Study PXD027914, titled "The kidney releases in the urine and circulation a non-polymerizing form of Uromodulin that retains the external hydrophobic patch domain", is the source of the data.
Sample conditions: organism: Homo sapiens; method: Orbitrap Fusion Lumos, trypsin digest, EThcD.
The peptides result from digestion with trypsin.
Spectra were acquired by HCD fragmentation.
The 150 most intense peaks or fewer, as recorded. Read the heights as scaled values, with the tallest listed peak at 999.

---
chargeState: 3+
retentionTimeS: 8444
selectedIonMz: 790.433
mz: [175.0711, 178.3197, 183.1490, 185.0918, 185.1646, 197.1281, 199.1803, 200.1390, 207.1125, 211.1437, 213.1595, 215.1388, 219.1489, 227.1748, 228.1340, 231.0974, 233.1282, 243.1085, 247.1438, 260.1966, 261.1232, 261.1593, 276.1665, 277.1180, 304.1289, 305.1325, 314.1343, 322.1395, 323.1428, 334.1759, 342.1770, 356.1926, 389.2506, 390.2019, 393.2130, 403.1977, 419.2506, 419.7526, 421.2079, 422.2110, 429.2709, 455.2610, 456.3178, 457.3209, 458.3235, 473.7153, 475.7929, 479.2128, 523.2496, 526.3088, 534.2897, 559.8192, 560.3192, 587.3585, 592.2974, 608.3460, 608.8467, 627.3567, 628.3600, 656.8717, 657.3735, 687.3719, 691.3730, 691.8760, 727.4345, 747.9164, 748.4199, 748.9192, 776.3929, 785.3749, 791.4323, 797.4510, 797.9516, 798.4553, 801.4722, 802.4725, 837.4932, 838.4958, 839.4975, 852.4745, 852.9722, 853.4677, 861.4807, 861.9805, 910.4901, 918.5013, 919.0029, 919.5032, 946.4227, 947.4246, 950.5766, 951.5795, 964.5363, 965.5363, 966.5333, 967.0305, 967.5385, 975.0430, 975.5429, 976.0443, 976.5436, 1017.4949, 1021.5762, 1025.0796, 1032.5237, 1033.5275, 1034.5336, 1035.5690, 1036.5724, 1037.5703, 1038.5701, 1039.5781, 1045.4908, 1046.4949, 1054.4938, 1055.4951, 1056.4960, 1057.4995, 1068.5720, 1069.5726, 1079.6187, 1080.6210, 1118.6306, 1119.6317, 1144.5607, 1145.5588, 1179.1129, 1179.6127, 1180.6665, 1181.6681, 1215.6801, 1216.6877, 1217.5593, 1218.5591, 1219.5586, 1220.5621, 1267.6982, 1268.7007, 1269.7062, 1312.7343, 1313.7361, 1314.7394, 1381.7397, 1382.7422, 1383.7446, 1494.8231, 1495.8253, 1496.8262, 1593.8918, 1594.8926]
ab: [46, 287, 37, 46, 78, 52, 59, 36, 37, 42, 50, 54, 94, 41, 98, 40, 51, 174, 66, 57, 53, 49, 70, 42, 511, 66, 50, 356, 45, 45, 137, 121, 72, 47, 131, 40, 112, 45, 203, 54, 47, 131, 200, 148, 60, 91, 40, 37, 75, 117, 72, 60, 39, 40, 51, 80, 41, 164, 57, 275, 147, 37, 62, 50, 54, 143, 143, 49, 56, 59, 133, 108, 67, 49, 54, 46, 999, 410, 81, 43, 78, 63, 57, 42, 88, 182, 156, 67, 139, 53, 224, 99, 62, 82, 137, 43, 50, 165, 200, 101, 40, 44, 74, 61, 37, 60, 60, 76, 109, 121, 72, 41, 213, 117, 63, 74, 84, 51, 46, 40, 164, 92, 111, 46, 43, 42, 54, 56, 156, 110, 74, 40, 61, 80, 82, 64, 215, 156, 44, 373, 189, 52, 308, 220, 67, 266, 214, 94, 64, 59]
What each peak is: 837.4932 y7, 304.1289 b3-H2O, 838.4958 y7 13C, 322.1395 b3, 1381.7397 y12, 1494.8231 y13, 950.5766 y8, 1382.7422 y12 13C, 1267.6982 y11, 1495.8253 y13 13C, 421.2079 b4, 975.5429 y17++ 13C, 918.5013 y16++, 243.1085 internal NQ, 975.0430 y17++, 627.3567 y5, 1079.6187 y9, 919.0029 y16++ 13C, 1180.6665 y10, 1268.7007 y11 13C, 747.9164 y13++, 748.4199 y13++ 13C, 966.5333 y17-NH3++, 342.1770 internal NQV, 393.2130 a4, 455.2610 internal VLNQ, 356.1926 internal LNQ, 526.3088 y4, 419.2506 y7++, 1181.6681 y10 13C, 797.4510 y14++, 976.0443 y17++ 13C2, 951.5795 y8 13C, 228.1340 internal LN, 219.1489 internal FV-CO, 1496.8262 y13 13C2, 1080.6210 y9 13C, 839.4975 y7 13C2, 852.9722 y15-NH3++, 185.1646 internal VL-CO, 389.2506 y3, 534.2897 b5, 276.1665 y2, 1383.7446 y12 13C2, 919.5032 y16++ 13C2, 797.9516 y14++ 13C, 247.1438 internal FV, 305.1325 b3-H2O 13C, 1593.8918 y14, 853.4677 y15-NH3++ 13C, 691.3730 y12++, 1594.8926 y14 13C, 628.3600 y5 13C, 861.4807 y15++, 776.3929 b7, 215.1388 internal LT, 422.2110 b4 13C, 197.1281 internal LT-H2O, 213.1595 internal VL, 691.8760 y12++ 13C, 967.5385 y17-NH3++ 13C2, 798.4553 y14++ 13C2, 748.9192 y13++ 13C2, 175.0711 b2, 419.7526 y7++ 13C, 334.1759 internal SFV, 323.1428 b3 13C, 1269.7062 y11 13C2, 852.4745 y15-H2O++, 967.0305 y17-NH3++ 13C, 861.9805 y15++ 13C, 211.1437 internal LP, 403.1977 b4-H2O, 475.7929 y8++, 231.0974 internal TE, 976.5436 y17++ 13C3, 183.1490 internal LP-CO, 200.1390 internal LN-CO
Best match: SSFVLNQVLNSTELPLTHLRT
Probability correct: 99%
Modifications: none; Elemental formula: C105H173N29O33; Explained intensity: 62%; Backbone bonds with an ion: 17 of 20; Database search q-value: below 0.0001; Observed mass: 2368.277 Da; Order not fixed by the main ion series: P15-L16, R20-T21
Probably co-isolated: TTEFLLVPYFGAC[Carbamidomethyl]IHVPPPPSNQIVHVK, charge 4, m/z 790.92; its peaks: 479.2128 b4, 592.2974 b5, 1021.5762 y9, 1118.6306 y10, 1215.6801 y11, 1312.7343 y12